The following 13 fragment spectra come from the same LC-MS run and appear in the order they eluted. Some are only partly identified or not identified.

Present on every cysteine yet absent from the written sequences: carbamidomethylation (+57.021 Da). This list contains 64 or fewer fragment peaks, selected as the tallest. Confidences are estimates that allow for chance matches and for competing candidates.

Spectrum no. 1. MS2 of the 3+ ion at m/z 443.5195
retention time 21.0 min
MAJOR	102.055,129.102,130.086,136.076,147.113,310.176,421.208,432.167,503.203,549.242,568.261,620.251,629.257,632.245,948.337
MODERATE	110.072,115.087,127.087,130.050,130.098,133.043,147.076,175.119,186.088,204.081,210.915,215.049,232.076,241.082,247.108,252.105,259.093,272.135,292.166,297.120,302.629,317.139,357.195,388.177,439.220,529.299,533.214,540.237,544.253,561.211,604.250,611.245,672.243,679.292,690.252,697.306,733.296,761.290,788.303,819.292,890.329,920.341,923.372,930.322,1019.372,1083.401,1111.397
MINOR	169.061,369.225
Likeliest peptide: ACRDQ(+0.98)EEEYK - almost certain
Elemental formula: C53H81N15O23S | Order taken from the database: none
Ion assignments:
102.055 → E immonium
129.102 → y(1)-H2O
130.086 → y(1)-NH3
133.043 → C(cam) immonium
136.076 → Y immonium
147.076 → y(2)-NH3 2+
147.113 → y(1)
204.081 → a(2)
232.076 → b(2)
241.082 → internal Q(+0.98)E-H2O
252.105 → b(4) 2+
259.093 → internal Q(+0.98)E
272.135 → internal RD
292.166 → y(2)-H2O
310.176 → y(2)
317.139 → internal CR
388.177 → b(3)
421.208 → y(3)-H2O
432.167 → internal CRD
439.220 → y(3)
503.203 → b(4)
540.237 → y(8)-H2O 2+
549.242 → y(8) 2+
561.211 → internal CRDQ(+0.98)
568.261 → y(4)
604.250 → a(5)
620.251 → y(9)-H2O 2+
629.257 → y(9) 2+
632.245 → b(5)
679.292 → y(5)-H2O
697.306 → y(5)
733.296 → a(6)
761.290 → b(6)
890.329 → b(7)
923.372 → y(7)-H2O
1019.372 → b(8)

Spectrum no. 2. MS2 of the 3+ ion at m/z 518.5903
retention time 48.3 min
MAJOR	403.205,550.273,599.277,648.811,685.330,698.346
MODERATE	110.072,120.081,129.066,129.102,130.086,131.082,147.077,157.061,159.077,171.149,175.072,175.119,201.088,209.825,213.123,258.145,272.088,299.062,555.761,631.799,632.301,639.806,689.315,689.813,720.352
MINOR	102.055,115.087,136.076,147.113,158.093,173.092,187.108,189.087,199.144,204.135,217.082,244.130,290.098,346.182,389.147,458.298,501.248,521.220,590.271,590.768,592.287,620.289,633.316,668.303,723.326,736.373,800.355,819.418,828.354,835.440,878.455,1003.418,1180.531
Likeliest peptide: SAVVSGSSRMSCVAR - almost certain
Elemental formula: C60H108N22O22S2 | Order taken from the database: S1-A2, G6-R9, S11-A14
Ion assignments:
131.082 → a(2)
147.077 → internal SS-CO
157.061 → internal SS-H2O
158.093 → y(1)-NH3
159.077 → b(2)
171.149 → internal VV-CO
175.072 → internal SS
175.119 → y(1)
187.108 → internal VS
199.144 → internal VV
244.130 → internal VSG
258.145 → b(3)
555.761 → y(10) 2+
590.271 → y(11)-H2O 2+
590.768 → y(11)-NH3 2+
592.287 → y(5)
599.277 → y(11) 2+
639.806 → y(12)-H2O 2+
648.811 → y(12) 2+
698.346 → y(13) 2+
723.326 → y(6)
1180.531 → y(11)-NH3

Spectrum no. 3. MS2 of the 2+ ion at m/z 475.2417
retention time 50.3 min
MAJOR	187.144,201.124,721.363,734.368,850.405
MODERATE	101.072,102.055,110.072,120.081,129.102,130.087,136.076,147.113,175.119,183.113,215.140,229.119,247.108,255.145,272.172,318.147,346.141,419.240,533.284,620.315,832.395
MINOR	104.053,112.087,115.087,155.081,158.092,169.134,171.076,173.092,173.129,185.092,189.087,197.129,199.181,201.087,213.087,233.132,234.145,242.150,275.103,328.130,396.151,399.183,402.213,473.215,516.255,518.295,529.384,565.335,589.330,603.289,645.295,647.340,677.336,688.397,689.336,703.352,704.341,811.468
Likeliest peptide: VQ(+0.98)TSNFPR - almost certain
Elemental formula: C41H64N12O14 | Order taken from the database: none
Ion assignments:
112.087 → R-NH3 immonium
120.081 → F immonium
158.092 → y(1)-NH3
171.076 → internal TS-H2O
175.119 → y(1)
189.087 → internal TS
201.124 → a(2)
229.119 → b(2)
255.145 → y(2)-NH3
272.172 → y(2)
399.183 → b(4)-H2O
402.213 → y(3)-NH3
419.240 → y(3)
516.255 → y(4)-NH3
533.284 → y(4)
603.289 → y(5)-NH3
620.315 → y(5)
703.352 → y(6)-H2O
704.341 → y(6)-NH3
721.363 → y(6)
832.395 → y(7)-H2O
850.405 → y(7)

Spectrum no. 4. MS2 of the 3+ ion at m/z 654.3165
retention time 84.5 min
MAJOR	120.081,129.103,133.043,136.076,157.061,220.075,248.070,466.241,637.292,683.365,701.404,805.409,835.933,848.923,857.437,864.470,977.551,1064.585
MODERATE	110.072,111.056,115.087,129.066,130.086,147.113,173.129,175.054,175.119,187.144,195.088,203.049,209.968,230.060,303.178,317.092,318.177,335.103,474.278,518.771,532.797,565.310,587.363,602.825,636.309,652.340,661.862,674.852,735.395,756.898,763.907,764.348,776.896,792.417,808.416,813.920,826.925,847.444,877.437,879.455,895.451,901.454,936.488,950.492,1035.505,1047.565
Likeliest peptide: CSSGGFGSR(+0.98)SLYNLRGNK - almost certain
Elemental formula: C81H129N27O28S | Order taken from the database: C1-S2, G7-R9, G16-N17
Ion assignments:
120.081 → F immonium
129.103 → y(1)-H2O
130.086 → y(1)-NH3
133.043 → a(1)
136.076 → Y immonium
147.113 → y(1)
220.075 → a(2)
230.060 → b(2)-H2O
248.070 → b(2)
317.092 → b(3)-H2O
318.177 → y(3)
335.103 → b(3)
474.278 → y(4)
532.797 → y(9) 2+
587.363 → y(5)
602.825 → y(10)-NH3 2+
674.852 → y(12)-NH3 2+
683.365 → y(12) 2+
701.404 → y(6)
756.898 → y(13) 2+
776.896 → y(14)-NH3 2+
805.409 → y(15)-NH3 2+
813.920 → y(15) 2+
847.444 → y(7)-NH3
848.923 → y(16)-NH3 2+
857.437 → y(16) 2+
864.470 → y(7)
977.551 → y(8)
1047.565 → y(9)-NH3
1064.585 → y(9)

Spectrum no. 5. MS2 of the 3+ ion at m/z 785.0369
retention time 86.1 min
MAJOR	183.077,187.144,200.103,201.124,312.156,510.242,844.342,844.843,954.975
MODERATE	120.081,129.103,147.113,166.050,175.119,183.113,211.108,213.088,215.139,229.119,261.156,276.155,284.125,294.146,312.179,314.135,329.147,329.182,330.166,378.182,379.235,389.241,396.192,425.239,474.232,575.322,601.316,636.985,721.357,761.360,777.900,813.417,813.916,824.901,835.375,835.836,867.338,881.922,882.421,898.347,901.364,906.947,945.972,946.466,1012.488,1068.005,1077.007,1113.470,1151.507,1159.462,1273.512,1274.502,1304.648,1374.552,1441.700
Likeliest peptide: AQEDPGEALHSALSDRDEAVNK with an M+1 precursor - highly likely
Elemental formula: C96H154N30O39 | Order taken from the database: A1-Q2, P5-E7, S11-S14, D15-V20
Ion assignments:
129.103 → y(1)-H2O
147.113 → y(1)
183.077 → b(2)-NH3
200.103 → b(2)
261.156 → y(2)
284.125 → internal PGE
329.147 → b(3)
721.357 → y(13) 2+
777.900 → y(14) 2+
813.417 → y(15) 2+
813.916 → y(15) 2+ iso1
945.972 → y(18)-H2O 2+
946.466 → y(8)
954.975 → y(18) 2+
1012.488 → y(19) 2+
1068.005 → y(20)-H2O 2+
1077.007 → y(20) 2+
1304.648 → y(12)
1441.700 → y(13)

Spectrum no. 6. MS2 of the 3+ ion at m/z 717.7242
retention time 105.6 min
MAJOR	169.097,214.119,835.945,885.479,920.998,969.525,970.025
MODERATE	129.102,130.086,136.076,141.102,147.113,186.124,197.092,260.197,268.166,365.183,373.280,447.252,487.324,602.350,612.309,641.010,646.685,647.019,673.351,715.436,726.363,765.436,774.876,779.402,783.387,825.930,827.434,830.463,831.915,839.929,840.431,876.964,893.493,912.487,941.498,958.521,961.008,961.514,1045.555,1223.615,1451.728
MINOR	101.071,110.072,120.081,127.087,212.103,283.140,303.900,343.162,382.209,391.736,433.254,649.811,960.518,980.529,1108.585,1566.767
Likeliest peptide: VNPAVIRNNQSQDLDNLIK - almost certain
Elemental formula: C91H155N29O31 | Order taken from the database: V1-N2, R7-Q10
Ion assignments:
101.071 → Q immonium
129.102 → y(1)-H2O
130.086 → y(1)-NH3
141.102 → internal PA-CO
147.113 → y(1)
169.097 → internal PA
186.124 → a(2)
197.092 → b(2)-NH3
212.103 → internal NP
214.119 → b(2)
260.197 → y(2)
268.166 → internal PAV
283.140 → internal NPA
343.162 → internal LDN
365.183 → b(4)-NH3
373.280 → y(3)
382.209 → b(4)
487.324 → y(4)
602.350 → y(5)
646.685 → y(17) 3+
647.019 → y(17) 3+ iso1
715.436 → y(6)
779.402 → y(13) 2+
827.434 → y(14)-NH3 2+
830.463 → y(7)
835.945 → y(14) 2+
876.964 → y(15)-NH3 2+
885.479 → y(15) 2+
912.487 → y(16)-NH3 2+
920.998 → y(16) 2+
941.498 → y(8)-NH3
958.521 → y(8)
960.518 → y(17)-H2O 2+
961.008 → y(17)-NH3 2+
961.514 → b(9)-NH3
969.525 → y(17) 2+
970.025 → y(17) 2+ iso1
1045.555 → y(9)

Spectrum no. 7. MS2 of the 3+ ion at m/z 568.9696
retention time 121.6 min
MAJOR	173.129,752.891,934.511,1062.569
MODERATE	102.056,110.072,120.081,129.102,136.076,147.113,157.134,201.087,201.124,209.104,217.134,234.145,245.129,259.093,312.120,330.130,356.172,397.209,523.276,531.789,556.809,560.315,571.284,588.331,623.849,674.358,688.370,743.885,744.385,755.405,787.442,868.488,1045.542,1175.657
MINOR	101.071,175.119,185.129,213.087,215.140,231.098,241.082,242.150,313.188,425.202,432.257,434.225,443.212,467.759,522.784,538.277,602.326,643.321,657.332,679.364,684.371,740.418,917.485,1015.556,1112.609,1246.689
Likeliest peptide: SLEEAIQFINQREK - almost certain
Elemental formula: C74H121N21O25 | Order taken from the database: S1-L2, R12-E13
Ion assignments:
101.071 → Q immonium
102.056 → E immonium
120.081 → F immonium
129.102 → y(1)-H2O
147.113 → y(1)
157.134 → internal AI-CO
173.129 → a(2)
185.129 → internal AI
201.087 → internal EA
201.124 → b(2)
231.098 → internal EE-CO
241.082 → internal EE-H2O
242.150 → internal IQ
259.093 → internal EE
312.120 → internal EEA-H2O
313.188 → internal AIQ
330.130 → internal EEA
432.257 → y(3)
443.212 → internal LEEA
467.759 → y(7) 2+
522.784 → y(8)-H2O 2+
523.276 → y(8)-NH3 2+
531.789 → y(8) 2+
560.315 → y(4)
588.331 → y(9) 2+
623.849 → y(10) 2+
657.332 → y(5)-NH3
674.358 → y(5)
679.364 → y(11)-H2O 2+
688.370 → y(11) 2+
743.885 → y(12)-H2O 2+
744.385 → y(12)-NH3 2+
752.891 → y(12) 2+
787.442 → y(6)
917.485 → y(7)-NH3
934.511 → y(7)
1045.542 → y(8)-NH3
1062.569 → y(8)
1175.657 → y(9)
1246.689 → y(10)

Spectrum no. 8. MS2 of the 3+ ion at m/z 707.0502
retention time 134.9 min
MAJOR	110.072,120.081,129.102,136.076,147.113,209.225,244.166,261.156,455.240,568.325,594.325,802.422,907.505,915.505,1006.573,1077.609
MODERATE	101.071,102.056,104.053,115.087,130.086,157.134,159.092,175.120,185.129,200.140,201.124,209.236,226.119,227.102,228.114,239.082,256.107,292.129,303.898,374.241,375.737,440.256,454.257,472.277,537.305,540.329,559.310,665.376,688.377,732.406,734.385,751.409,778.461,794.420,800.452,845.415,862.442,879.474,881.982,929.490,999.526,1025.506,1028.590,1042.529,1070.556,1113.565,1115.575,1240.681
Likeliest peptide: LGFHLPLEVAYQR(+0.98)GYLNK - almost certain
Elemental formula: C100H151N25O26 | Order taken from the database: L1-H4
Ion assignments:
101.071 → Q immonium
102.056 → E immonium
110.072 → H immonium
120.081 → F immonium
129.102 → y(1)-H2O
130.086 → y(1)-NH3
136.076 → Y immonium
147.113 → y(1)
261.156 → y(2)
292.129 → internal YQ
374.241 → y(3)
454.257 → b(8) 2+
455.240 → b(4)
537.305 → y(4)
540.329 → a(5)
568.325 → b(5)
594.325 → y(5)
665.376 → b(6)
734.385 → y(6)-NH3
751.409 → y(6)
778.461 → b(7)
862.442 → y(7)-NH3
879.474 → y(7)
907.505 → b(8)
1006.573 → b(9)
1025.506 → y(8)-NH3
1042.529 → y(8)
1077.609 → b(10)
1113.565 → y(9)
1240.681 → b(11)

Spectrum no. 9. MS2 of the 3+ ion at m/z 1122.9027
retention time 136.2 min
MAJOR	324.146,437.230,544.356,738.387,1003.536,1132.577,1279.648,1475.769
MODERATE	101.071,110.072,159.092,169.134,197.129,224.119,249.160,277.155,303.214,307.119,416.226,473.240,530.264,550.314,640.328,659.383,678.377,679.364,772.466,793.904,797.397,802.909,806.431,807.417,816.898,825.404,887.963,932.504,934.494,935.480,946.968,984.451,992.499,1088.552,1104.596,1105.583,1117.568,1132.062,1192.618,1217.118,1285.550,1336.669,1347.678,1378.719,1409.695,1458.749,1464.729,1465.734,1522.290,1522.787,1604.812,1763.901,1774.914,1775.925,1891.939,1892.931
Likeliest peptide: WHLLQQQ(+0.98)GLSGSQQGLEPVFEACLDQLRK - about even; alternatively WHLLQQ(+0.98)QGLSGSQQGLEPVFEACLDQLRK - less likely; alternatively WHLLQ(+0.98)QQGLSGSQQGLEPVFEACLDQLRK - less likely
The doubt is over which residue is modified.
Ion assignments under the best match:
101.071 → Q immonium
110.072 → H immonium
159.092 → W immonium
169.134 → internal PV-CO
197.129 → internal PV
303.214 → y(2)
324.146 → b(2)
437.230 → b(3)
473.240 → internal EPVF
544.356 → y(4)
550.314 → b(4)
640.328 → y(10) 2+
659.383 → y(5)
678.377 → b(5)
738.387 → y(12) 2+
772.466 → y(6)
793.904 → y(13)-H2O 2+
802.909 → y(13) 2+
806.431 → b(6)
816.898 → b(15)-NH3 2+
825.404 → b(15) 2+
887.963 → y(15) 2+
932.504 → y(7)
935.480 → b(7)
992.499 → b(8)
1003.536 → y(8)
1088.552 → b(9)-NH3
1105.583 → b(9)
1132.577 → y(9)
1192.618 → b(10)
1279.648 → y(10)
1336.669 → b(12)
1378.719 → y(11)
1458.749 → y(12)-NH3
1464.729 → b(13)
1465.734 → y(26) 2+
1475.769 → y(12)
1522.290 → y(27) 2+
1522.787 → y(27) 2+ iso1
1604.812 → y(13)
1774.914 → y(15)
1775.925 → y(15) iso1
1891.939 → b(17)
1892.931 → b(17) iso1

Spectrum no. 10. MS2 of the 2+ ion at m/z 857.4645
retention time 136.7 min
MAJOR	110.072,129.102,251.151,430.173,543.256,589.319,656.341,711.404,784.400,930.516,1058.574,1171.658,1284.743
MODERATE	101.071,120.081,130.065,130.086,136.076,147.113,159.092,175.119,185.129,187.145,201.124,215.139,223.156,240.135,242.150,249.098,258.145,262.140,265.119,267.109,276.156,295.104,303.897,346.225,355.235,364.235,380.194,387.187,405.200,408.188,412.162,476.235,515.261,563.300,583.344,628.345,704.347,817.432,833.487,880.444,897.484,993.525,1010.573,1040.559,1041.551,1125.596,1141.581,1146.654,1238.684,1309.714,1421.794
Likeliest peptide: YEHLLQLLDLAQ(+0.98)EK - highly likely
Elemental formula: C78H124N18O25 | Order taken from the database: Y1-E2
Ion assignments:
101.071 → Q immonium
110.072 → H immonium
129.102 → y(1)-H2O
130.086 → y(1)-NH3
136.076 → Y immonium
147.113 → y(1)
185.129 → internal LA
223.156 → internal HL-CO
242.150 → internal LQ
249.098 → internal EH-H2O
251.151 → internal HL
258.145 → y(2)-H2O
265.119 → a(2)
267.109 → internal EH
276.156 → y(2)
355.235 → internal LLQ
364.235 → internal HLL
380.194 → internal EHL
387.187 → y(3)-H2O
405.200 → y(3)
412.162 → b(3)-H2O
430.173 → b(3)
476.235 → y(4)
515.261 → a(4)
543.256 → b(4)
563.300 → b(9) 2+
589.319 → y(5)
628.345 → a(5)
656.341 → b(5)
704.347 → y(6)
711.404 → y(12) 2+
784.400 → b(6)
817.432 → y(7)
897.484 → b(7)
930.516 → y(8)
1010.573 → b(8)
1040.559 → y(9)-H2O
1041.551 → y(9)-NH3
1058.574 → y(9)
1125.596 → b(9)
1171.658 → y(10)
1238.684 → b(10)
1284.743 → y(11)
1309.714 → b(11)
1421.794 → y(12)

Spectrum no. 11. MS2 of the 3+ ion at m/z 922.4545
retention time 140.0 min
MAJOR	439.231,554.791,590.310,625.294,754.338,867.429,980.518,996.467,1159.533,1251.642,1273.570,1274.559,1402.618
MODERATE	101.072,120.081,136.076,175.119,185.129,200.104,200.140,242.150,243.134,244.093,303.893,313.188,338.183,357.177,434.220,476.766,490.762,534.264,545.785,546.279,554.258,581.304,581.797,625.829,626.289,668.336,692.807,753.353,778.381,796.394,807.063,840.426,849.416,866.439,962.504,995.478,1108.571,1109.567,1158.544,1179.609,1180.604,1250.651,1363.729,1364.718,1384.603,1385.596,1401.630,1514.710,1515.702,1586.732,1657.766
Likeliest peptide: ATASHLSQALQAALQ(+0.98)DYELQADTYR - almost certain
Elemental formula: C119H185N33O43 | Order taken from the database: A1-L6
Ion assignments:
101.072 → Q immonium
136.076 → Y immonium
175.119 → y(1)
185.129 → internal AL
200.104 → internal QA
242.150 → internal LQ
243.134 → internal LQ(+0.98)
313.188 → internal QAL
338.183 → y(2)
434.220 → b(9) 2+
439.231 → y(3)
490.762 → b(10) 2+
545.785 → b(11)-H2O 2+
546.279 → b(11)-NH3 2+
554.258 → y(4)
554.791 → b(11) 2+
581.304 → b(6)
581.797 → b(12)-NH3 2+
590.310 → b(12) 2+
625.294 → y(5)
625.829 → b(13) 2+
668.336 → b(7)
692.807 → y(11)-H2O 2+
753.353 → y(6)
778.381 → b(8)-H2O
796.394 → b(8)
849.416 → b(9)-H2O
866.439 → y(7)
867.429 → b(9)
962.504 → b(10)-H2O
980.518 → b(10)
995.478 → y(8)
1108.571 → b(11)
1158.544 → y(9)
1179.609 → b(12)
1180.604 → b(12) iso1
1250.651 → b(13)
1273.570 → y(10)
1363.729 → b(14)
1384.603 → y(11)-H2O
1385.596 → y(11)-NH3
1402.618 → y(11)
1515.702 → y(12)
1586.732 → y(13)
1657.766 → y(14)

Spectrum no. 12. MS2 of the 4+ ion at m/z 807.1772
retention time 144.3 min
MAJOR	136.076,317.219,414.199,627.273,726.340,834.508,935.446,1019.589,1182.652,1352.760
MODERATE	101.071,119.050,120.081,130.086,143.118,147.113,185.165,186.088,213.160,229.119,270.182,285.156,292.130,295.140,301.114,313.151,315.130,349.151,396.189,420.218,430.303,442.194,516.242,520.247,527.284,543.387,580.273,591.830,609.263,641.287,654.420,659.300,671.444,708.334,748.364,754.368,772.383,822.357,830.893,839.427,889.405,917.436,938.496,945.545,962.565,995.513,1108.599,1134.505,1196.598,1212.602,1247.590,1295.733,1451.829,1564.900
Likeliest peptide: LDGQISSAYPSQEGQVLVGIYGQYQLLGIK with an M+1 precursor - highly likely
Elemental formula: C146H230N36O46 | Order taken from the database: L1-D2, G3-Q4, S6-A8, P10-Q12, E13-V16, G28-I29
Ion assignments:
101.071 → Q immonium
130.086 → y(1)-NH3
136.076 → Y immonium
147.113 → y(1)
185.165 → internal VL-CO
186.088 → internal GQ
213.160 → internal VL
229.119 → b(2)
270.182 → internal LVG
285.156 → internal GQV
292.130 → internal QY
295.140 → internal PSQ-H2O
301.114 → internal DGQ
313.151 → internal PSQ
315.130 → internal QEG
317.219 → y(3)
349.151 → internal YGQ
396.189 → b(4)-H2O
414.199 → b(4)
430.303 → y(4)
442.194 → internal PSQE
527.284 → b(5)
543.387 → y(5)
591.830 → y(10) 2+
627.273 → internal PSQEGQ
654.420 → y(6)-NH3
671.444 → y(6)
754.368 → b(8)-H2O
772.383 → b(8)
834.508 → y(7)
917.436 → b(9)-H2O
935.446 → b(9)
945.545 → y(8)-NH3
962.565 → y(8)
1019.589 → y(9)
1182.652 → y(10)
1247.590 → b(12)
1295.733 → y(11)
1352.760 → y(12)
1451.829 → y(13)
1564.900 → y(14)

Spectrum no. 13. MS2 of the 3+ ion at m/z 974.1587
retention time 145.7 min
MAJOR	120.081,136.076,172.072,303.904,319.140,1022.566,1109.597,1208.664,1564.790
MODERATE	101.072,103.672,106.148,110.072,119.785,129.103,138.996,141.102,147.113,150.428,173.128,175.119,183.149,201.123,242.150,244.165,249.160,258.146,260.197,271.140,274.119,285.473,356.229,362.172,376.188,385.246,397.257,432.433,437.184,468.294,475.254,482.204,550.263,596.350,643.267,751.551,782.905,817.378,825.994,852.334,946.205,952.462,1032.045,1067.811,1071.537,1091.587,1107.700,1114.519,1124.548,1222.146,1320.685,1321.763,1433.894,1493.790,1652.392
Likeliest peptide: GNFYIFDVLDQDGNIVSPSEIQAHLK with an M+1 precursor - highly likely
Elemental formula: C132H199N33O42 | Order taken from the database: G1-N2, I5-D7, V8-I15, P18-I21
Ion assignments:
101.072 → Q immonium
110.072 → H immonium
120.081 → F immonium
129.103 → y(1)-H2O
136.076 → Y immonium
147.113 → y(1)
172.072 → b(2)
242.150 → internal IQ
260.197 → y(2)
319.140 → b(3)
362.172 → internal FDV
376.188 → internal IFD
397.257 → y(3)
468.294 → y(4)
475.254 → internal IFDV
482.204 → b(4)
596.350 → y(5)
1022.566 → y(9)
1032.045 → y(19) 2+
1091.587 → y(10)-H2O
1109.597 → y(10)
1208.664 → y(11)

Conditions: The sample was sourced from Homo sapiens. Sample conditions: material: stimulated saliva; extract: LysC and trypsin digest; method: nano-LC C18 reversed phase, Q Exactive HF, top12 DDA HCD. Proteolysis was carried out with trypsin. Precursors were fragmented using HCD.